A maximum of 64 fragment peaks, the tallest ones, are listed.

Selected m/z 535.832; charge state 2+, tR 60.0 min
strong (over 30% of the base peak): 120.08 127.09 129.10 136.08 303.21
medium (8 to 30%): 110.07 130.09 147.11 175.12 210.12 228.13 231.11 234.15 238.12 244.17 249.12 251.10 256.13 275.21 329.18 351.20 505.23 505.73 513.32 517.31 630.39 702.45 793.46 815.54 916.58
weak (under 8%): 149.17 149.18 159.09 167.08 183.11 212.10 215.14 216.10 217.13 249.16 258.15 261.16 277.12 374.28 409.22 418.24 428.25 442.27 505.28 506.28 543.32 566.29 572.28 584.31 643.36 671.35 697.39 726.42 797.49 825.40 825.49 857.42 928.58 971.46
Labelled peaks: y1+ +K 147.11 | y2+ +K 275.21 | y3+ +V 374.28 | y6+ +SQL 702.45 | y7+ +L 815.54 | y8+ +T 916.58 | b2+ +(cam)-PT 256.13 | b5+ +LSQ 584.31 | b6+ +L 697.39 | y1-H2O+ 129.10 | y1-NH3+ 130.09 | b2-H2O+ 238.12 | b3-H2O+ 351.20 | b5-H2O+ 566.29 | a1+ 127.09 | a2+ 228.13 | internal LSQ 329.18 | internal SQLV 428.25 | internal LSQL 442.27
Ranked matches:
1. (cam)-PTLSQLVKK	0.80
Observed mass: 1069.649 Da

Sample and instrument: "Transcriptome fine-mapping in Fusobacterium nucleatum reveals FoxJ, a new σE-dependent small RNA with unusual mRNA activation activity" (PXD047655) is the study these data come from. Organism: Fusobacterium nucleatum subsp. nucleatum ATCC 23726. Conditions of this sample: strain: ATCC 23726; material: cells; genome: NZ_CP028109.1. Enzyme: trypsin. Which instrument and fragmentation? Orbitrap Fusion and HCD.